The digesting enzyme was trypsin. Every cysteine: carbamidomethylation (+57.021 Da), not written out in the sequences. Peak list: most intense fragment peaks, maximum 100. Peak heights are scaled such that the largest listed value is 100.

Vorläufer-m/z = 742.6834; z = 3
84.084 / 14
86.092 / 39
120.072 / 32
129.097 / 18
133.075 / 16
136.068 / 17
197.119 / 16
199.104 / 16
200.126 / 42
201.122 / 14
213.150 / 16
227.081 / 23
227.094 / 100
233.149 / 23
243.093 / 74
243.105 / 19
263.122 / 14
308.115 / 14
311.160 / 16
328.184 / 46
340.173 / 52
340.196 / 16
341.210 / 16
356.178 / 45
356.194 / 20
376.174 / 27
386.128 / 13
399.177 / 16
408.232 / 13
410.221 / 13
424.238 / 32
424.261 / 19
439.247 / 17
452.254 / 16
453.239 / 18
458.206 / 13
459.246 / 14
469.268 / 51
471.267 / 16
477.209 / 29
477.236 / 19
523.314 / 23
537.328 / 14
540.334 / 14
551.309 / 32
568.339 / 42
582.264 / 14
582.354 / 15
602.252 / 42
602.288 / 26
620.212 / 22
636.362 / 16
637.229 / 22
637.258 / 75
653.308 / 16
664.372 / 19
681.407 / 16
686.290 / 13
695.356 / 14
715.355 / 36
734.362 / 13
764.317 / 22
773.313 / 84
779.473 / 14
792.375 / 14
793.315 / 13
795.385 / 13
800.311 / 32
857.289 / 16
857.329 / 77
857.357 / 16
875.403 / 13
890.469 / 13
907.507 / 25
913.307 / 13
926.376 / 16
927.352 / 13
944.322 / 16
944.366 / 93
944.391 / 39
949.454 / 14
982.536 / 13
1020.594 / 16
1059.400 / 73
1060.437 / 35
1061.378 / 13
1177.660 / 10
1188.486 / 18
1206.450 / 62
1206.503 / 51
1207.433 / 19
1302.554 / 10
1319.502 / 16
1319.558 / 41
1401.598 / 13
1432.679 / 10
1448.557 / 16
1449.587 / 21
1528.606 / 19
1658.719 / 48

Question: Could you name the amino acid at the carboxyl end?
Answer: Lysine, written K.

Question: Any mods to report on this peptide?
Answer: Modifications to report: none.

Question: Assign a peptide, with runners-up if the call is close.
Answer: {"GANLIVLPELFDSGYCTNDK": "99%"}

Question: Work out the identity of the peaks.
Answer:
b3	243.105
b4	356.194
y3	376.174
internal-VLPE	439.247
b5-NH3	452.254
b5	469.268
y4	477.236
b6-NH3	551.309
b6	568.339
y5	637.258
y13-H2O++	764.317
y13++	773.313
y6	800.311
y7	857.357
b9	907.507
y8-H2O	926.376
y8-NH3	927.352
y8	944.366
b10	1020.594
y9	1059.400
y10	1206.450
y11-NH3	1302.554
y11	1319.558
y12	1448.557
y13-NH3	1528.606
y14	1658.719

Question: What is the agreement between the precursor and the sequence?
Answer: Error in ppm: -17.5 (calculated m/z 742.6964).

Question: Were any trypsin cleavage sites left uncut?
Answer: None were missed.